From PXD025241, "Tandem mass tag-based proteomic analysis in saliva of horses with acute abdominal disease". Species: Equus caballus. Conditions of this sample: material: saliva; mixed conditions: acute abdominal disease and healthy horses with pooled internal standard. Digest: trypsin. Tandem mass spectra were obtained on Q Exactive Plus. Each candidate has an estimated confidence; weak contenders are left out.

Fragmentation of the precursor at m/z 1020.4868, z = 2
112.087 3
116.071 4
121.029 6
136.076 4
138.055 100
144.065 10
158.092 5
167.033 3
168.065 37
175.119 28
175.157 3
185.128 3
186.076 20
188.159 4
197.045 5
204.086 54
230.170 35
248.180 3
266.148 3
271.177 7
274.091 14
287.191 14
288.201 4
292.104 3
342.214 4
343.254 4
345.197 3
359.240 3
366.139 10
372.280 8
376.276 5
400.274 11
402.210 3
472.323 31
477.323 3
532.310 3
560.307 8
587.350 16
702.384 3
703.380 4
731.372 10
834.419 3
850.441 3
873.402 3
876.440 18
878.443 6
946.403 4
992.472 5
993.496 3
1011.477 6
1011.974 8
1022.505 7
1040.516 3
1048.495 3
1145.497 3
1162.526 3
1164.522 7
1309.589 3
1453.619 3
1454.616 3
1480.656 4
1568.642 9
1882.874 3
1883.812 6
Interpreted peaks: 175.119 [y1], 288.201 [y2], 359.240 [y3], 472.323 [y4], 587.350 [y5], 702.384 [y6], 876.440 [y8], 1048.495 [y10], 1162.526 [y11], 1309.589 [y12], 1480.656 [y14], 287.191 [b1], 400.274 [b2], 560.307 [b3], 731.372 [b5], 878.443 [b6], 992.472 [b7], 1164.522 [b9], 1453.619 [b12], 1568.642 [b13], 158.092 [y1-NH3], 271.177 [y2-NH3], 342.214 [y3-NH3], 1145.497 [y11-NH3], 372.280 [a2], 532.310 [a3], 850.441 [a6], 1011.477 [precursor-H2O^2+], 1011.974 [precursor-NH3^2+], 112.087 [imm(R-NH3)], 230.170 [tag ion], 1454.616 [b12 iso1]
Best candidate: (tmt)-GLC(cam)GNFNGDSSDDLALR
Confidence: 0.99
Formula: C81[13C]4H135N24[15N]O31S | Theoretical neutral mass: 2038.9581 Da | Bonds covered: 13 of 16 | Taxon: Equus caballus | Precursor neutral mass: 2038.959 Da